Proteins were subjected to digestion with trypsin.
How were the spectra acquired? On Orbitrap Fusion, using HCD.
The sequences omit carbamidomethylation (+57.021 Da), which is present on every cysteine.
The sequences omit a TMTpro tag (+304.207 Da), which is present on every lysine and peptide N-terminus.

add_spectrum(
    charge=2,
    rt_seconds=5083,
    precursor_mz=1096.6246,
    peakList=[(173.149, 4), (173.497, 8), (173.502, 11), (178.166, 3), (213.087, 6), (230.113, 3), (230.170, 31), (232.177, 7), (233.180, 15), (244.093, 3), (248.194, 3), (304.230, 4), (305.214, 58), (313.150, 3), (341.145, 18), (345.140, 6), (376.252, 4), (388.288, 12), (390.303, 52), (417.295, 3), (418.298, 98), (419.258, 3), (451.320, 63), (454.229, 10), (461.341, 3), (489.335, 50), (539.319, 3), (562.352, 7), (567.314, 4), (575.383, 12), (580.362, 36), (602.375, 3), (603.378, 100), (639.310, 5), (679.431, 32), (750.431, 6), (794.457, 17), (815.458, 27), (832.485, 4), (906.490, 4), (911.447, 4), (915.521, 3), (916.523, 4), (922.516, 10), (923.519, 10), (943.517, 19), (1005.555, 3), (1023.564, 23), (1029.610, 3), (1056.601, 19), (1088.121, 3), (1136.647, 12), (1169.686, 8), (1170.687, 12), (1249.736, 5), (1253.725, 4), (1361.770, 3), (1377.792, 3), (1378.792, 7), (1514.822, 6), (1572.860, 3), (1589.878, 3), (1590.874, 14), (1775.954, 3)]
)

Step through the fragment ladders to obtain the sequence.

The precursor at m/z 1096.6246 with charge 2+ has a neutral mass of 2191.235 Da.

The y ladder begins at 19.018 (water plus a proton) and is read from the C-terminus:
y1 451.320: +432.302 = K(+304.21)
y2 580.362: +129.042 = E
y3 679.431: +99.069 = V
y4 794.457: +115.026 = D
y5 922.516: +128.059 = Q
y6 1023.564: +101.048 = T
y7 1136.647: +113.083 = L/I
y8 1249.736: +113.089 = L/I
y9 1377.792: +128.056 = Q
y11 1589.878: +212.086 = a gap consistent with D + P
Interval from the last y ion to the full peptide (MH+): 602.36 = residues not identified by this step

b ladder, starting at 1.007 for a proton, read from the N-terminus:
b1 418.298: +417.291 = L/I with the terminal +304.21
b2 489.335: +71.037 = A
b3 603.378: +114.043 = N
b5 815.458: +212.080 = a gap consistent with D + P
b6 943.517: +128.059 = Q
b7 1056.601: +113.084 = L/I
b8 1169.686: +113.085 = L/I

What the steps support is LAN[gap 212.080]QLLTQDVEK; they leave the rest open. Read L as L or I.

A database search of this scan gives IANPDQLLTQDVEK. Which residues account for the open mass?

Gap 212.080 -> PD (212.080)
Whole peptide: calculated 2191.235 Da, measured 2191.235.

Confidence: 0.99
Interpreted peaks:
- int(PD), 213.09
- int(TQ), 230.11
- int(DQ), 244.09
- tag ion, 305.21
- int(PDQ), 341.15
- int(TQD), 345.14
- a1, 390.30
- b1, 418.30
- y1, 451.32
- int(PDQL), 454.23
- a2, 461.34
- b2, 489.34
- y2-H2O, 562.35
- int(PDQLL), 567.31
- a3, 575.38
- y2, 580.36
- b3, 603.38
- y3, 679.43
- y4, 794.46
- b5, 815.46
- a6, 915.52
- a6+i, 916.52
- y5, 922.52
- y5+i, 923.52
- b6, 943.52
- y6-H2O, 1005.56
- y6, 1023.56
- b7, 1056.60
- prec-NH3^2, 1088.12
- y7, 1136.65
- b8, 1169.69
- b8+i, 1170.69
- y8, 1249.74
- y9, 1377.79
- y11, 1589.88